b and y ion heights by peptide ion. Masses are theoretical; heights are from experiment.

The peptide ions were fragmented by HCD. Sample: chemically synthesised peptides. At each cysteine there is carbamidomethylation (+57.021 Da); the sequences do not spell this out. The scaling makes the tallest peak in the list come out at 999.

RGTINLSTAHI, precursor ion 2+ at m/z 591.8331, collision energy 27
- 269.161|425 "y2"
- 340.198|64 "y3"
- 441.246|32 "y4"
- 526.286|629 "b10++"
- 528.278|33 "y5"
- 542.305|46 "b5"
- 655.389|54 "b6"
- 742.421|51 "b7"
- 843.468|136 "b8"
- 914.505|999 "b9"
- 1051.564|28 "b10"

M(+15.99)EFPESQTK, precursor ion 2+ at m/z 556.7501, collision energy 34
- 147.113|45 "y1"
- 248.160|95 "y2"
- 277.085|352 "b2"
- 345.177|143 "y6++"
- 376.219|42 "y3"
- 418.711|23 "y7++"
- 424.154|278 "b3"
- 463.251|226 "y4"
- 592.294|90 "y5"
- 689.346|999 "y6"
- 836.415|310 "y7"
- 965.457|42 "y8"

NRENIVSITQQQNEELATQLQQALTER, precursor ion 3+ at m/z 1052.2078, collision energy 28
- 175.119|210 "y1"
- 271.151|50 "b2"
- 304.162|196 "y2"
- 363.698|9 "b6++"
- 400.194|38 "b3"
- 405.209|727 "y3"
- 407.214|25 "b7++"
- 423.227|9 "y7++"
- 463.756|7 "b8++"
- 479.769|10 "y8++"
- 514.237|92 "b4"
- 514.280|39 "b9++"
- 518.293|414 "y4"
- 543.799|15 "y9++"
- 578.309|10 "b10++"
- 589.330|502 "y5"
- 594.323|59 "y10++"
- 627.321|340 "b5"
- 629.841|19 "y11++"
- 642.339|48 "b11++"
- 706.368|60 "b12++"
- 717.389|534 "y6"
- 726.389|999 "b6"
- 750.904|5 "y13++"
- 763.390|41 "b13++"
- 813.421|232 "b7"
- 815.426|20 "y14++"
- 827.911|139 "b14++"
- 845.448|732 "y7"
- 872.447|6 "y15++"
- 892.432|166 "b15++"
- 926.505|879 "b8"
- 936.477|7 "y16++"
- 948.974|77 "b16++"
- 958.532|697 "y8"
- 984.493|66 "b17++"
- 1000.506|29 "y17++"
- 1027.553|257 "b9"
- 1035.016|45 "b18++"
- 1064.535|12 "y18++"
- 1086.590|378 "y9"
- 1099.046|40 "b19++"
- 1115.059|15 "y19++"
- 1155.588|335 "b20++"
- 1155.612|335 "b10"
- 1171.601|33 "y20++"
- 1187.638|710 "y10"
- 1215.117|9 "y21++"
- 1219.617|22 "b21++"
- 1258.675|621 "y11"
- 1283.646|218 "b22++"
- 1283.670|218 "b11"
- 1319.165|27 "b23++"
- 1371.759|250 "y12"
- 1411.729|125 "b12"
- 1490.752|7 "b26++"
- 1500.802|126 "y13"
- 1525.772|35 "b13"
- 1629.844|54 "y14"
- 1654.814|43 "b14"
- 1743.887|64 "y15"
- 1783.857|37 "b15"
- 1871.946|19 "y16"
- 1896.941|32 "b16"
- 1967.978|28 "b17"

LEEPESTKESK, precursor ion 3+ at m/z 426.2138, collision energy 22
- 147.113|22 "y1"
- 234.145|199 "y2"
- 243.134|595 "b2"
- 340.185|59 "y6++"
- 363.187|17 "y3"
- 372.177|83 "b3"
- 404.706|18 "y7++"
- 453.232|999 "y8++"
- 469.229|8 "b4"
- 491.282|25 "y4"
- 517.754|694 "y9++"
- 522.248|27 "b9++"
- 582.275|927 "y10++"
- 592.330|27 "y5"
- 598.272|13 "b5"
- 679.362|75 "y6"
- 808.405|29 "y7"
- 905.457|130 "y8"

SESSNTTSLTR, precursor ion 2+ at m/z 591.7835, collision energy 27
- 175.119|70 "y1"
- 217.082|869 "b2"
- 276.167|121 "y2"
- 304.114|184 "b3"
- 389.251|74 "y3"
- 391.146|35 "b4"
- 396.714|29 "y7++"
- 440.230|11 "y8++"
- 476.283|246 "y4"
- 483.746|122 "y9++"
- 505.189|37 "b5"
- 548.267|21 "y10++"
- 577.330|413 "y5"
- 606.237|44 "b6"
- 678.378|396 "y6"
- 792.421|377 "y7"
- 879.453|357 "y8"
- 966.485|999 "y9"
- 1095.528|6 "y10"

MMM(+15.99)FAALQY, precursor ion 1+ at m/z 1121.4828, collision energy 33
- 182.081|21 "y1"
- 263.088|238 "b2"
- 310.140|109 "y2"
- 410.124|999 "b3"
- 557.192|202 "b4"
- 628.229|346 "b5"
- 699.266|321 "b6"
- 812.350|43 "b7"

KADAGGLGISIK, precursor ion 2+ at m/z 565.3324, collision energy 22
- 147.113|671 "y1"
- 200.139|256 "b2"
- 260.197|300 "y2"
- 315.166|349 "b3"
- 347.229|429 "y3"
- 386.203|129 "b4"
- 435.738|92 "b10++"
- 517.334|169 "y5"
- 613.330|173 "b7"
- 687.440|95 "y7"
- 744.461|392 "y8"
- 783.436|390 "b9"
- 815.499|474 "y9"
- 870.468|412 "b10"
- 930.525|722 "y10"
- 983.552|589 "b11"
- 1001.563|999 "y11"

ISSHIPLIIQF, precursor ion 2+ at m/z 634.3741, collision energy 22
- 166.086|447 "y1"
- 294.145|502 "y2"
- 407.229|173 "y3"
- 431.263|183 "b8++"
- 487.805|253 "b9++"
- 538.298|244 "b5"
- 551.835|590 "b10++"
- 730.450|90 "y6"
- 748.435|141 "b7"
- 861.519|999 "b8"
- 974.603|774 "b9"

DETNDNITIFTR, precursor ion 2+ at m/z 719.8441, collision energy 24
- 175.119|133 "y1"
- 245.077|612 "b2"
- 276.167|191 "y2"
- 346.124|221 "b3"
- 423.235|999 "y3"
- 536.319|339 "y4"
- 597.809|612 "y10++"
- 637.367|832 "y5"
- 750.451|277 "y6"
- 979.521|673 "y8"
- 1093.564|515 "y9"
- 1194.611|307 "y10"

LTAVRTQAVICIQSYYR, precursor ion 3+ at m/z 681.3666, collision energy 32
- 175.119|282 "y1"
- 215.139|253 "b2"
- 338.182|146 "y2"
- 470.782|92 "b9++"
- 495.229|68 "y7++"
- 501.246|208 "y3"
- 588.278|658 "y4"
- 716.336|858 "y5"
- 770.452|63 "b7"
- 829.420|822 "y6"
- 829.428|822 "y13++"
- 841.489|672 "b8"
- 878.962|70 "y14++"
- 914.480|754 "y15++"
- 940.557|866 "b9"
- 965.004|402 "y16++"
- 989.451|999 "y7"
- 1053.641|392 "b10"
- 1102.535|491 "y8"
- 1213.672|148 "b11"